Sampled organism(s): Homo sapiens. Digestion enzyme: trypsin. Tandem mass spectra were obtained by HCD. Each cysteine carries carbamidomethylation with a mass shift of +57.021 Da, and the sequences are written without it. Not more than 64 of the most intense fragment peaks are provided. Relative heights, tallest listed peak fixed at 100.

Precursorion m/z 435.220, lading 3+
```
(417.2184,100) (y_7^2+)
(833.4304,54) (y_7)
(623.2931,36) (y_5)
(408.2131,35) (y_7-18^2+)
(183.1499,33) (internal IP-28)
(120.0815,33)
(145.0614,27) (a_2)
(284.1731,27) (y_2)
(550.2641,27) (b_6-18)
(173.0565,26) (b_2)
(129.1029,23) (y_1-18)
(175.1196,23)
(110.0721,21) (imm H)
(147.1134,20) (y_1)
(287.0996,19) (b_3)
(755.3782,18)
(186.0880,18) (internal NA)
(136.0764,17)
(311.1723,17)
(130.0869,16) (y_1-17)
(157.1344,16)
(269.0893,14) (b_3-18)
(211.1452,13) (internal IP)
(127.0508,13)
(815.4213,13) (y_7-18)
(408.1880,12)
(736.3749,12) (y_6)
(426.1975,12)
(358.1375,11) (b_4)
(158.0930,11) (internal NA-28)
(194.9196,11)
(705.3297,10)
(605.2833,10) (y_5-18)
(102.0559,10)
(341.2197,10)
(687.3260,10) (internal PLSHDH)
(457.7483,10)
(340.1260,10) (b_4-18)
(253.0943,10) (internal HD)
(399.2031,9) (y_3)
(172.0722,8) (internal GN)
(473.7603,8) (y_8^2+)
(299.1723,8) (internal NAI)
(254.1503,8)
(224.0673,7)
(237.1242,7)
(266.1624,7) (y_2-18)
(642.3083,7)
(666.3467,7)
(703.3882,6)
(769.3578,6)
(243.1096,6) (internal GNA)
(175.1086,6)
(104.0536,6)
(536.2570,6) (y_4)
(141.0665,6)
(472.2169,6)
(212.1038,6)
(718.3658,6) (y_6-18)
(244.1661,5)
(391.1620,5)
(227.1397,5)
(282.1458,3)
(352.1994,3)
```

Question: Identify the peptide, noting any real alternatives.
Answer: DGNAIPLSHDHK 99%

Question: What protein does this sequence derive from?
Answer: Protein phosphatase 1L (PPM1L, Q5SGD2), residues 221 to 232.